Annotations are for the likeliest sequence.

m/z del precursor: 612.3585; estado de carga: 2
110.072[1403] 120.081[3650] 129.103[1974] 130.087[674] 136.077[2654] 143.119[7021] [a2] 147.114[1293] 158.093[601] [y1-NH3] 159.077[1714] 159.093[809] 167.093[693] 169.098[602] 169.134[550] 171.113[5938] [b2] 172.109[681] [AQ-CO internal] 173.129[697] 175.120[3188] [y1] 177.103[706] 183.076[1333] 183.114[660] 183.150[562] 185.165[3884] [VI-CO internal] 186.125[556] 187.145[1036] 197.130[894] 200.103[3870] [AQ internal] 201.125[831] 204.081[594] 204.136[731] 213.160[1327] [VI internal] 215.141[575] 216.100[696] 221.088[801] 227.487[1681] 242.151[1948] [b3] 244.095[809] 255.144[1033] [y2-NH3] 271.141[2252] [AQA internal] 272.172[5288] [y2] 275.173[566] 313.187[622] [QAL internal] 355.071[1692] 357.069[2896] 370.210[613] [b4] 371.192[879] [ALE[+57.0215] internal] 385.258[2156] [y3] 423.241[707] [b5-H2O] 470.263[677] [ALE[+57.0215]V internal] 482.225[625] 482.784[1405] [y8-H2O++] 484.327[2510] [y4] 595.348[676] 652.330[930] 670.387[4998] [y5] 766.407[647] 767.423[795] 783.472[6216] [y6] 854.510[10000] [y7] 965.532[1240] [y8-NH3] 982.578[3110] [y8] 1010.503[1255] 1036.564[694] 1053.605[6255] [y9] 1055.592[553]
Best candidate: AVAQALE[+57.0215]VIPR
Estimated confidence: highly likely, 90%
Chemical formula: C54H94N16O16
Precursor mass error: -0.8 ppm
Intensity explained: 66%
Backbone bonds with an ion: 9 of 10
Taxon: Homo sapiens
Order taken from the database: A1-V2

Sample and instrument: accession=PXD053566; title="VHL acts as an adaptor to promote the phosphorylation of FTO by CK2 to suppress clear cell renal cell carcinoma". Sampled organism(s): Homo sapiens. The study asks how loss of the VHL E3 ligase drives clear cell renal cell carcinoma, and proposes that VHL binds the m6A demethylase FTO and acts as an adaptor for CK2 phosphorylation of FTO. Two proteomics runs are deposited, likely from interaction or phosphorylation analysis of cultured cells. The protease used was trypsin. These are HCD spectra acquired on Q Exactive HF.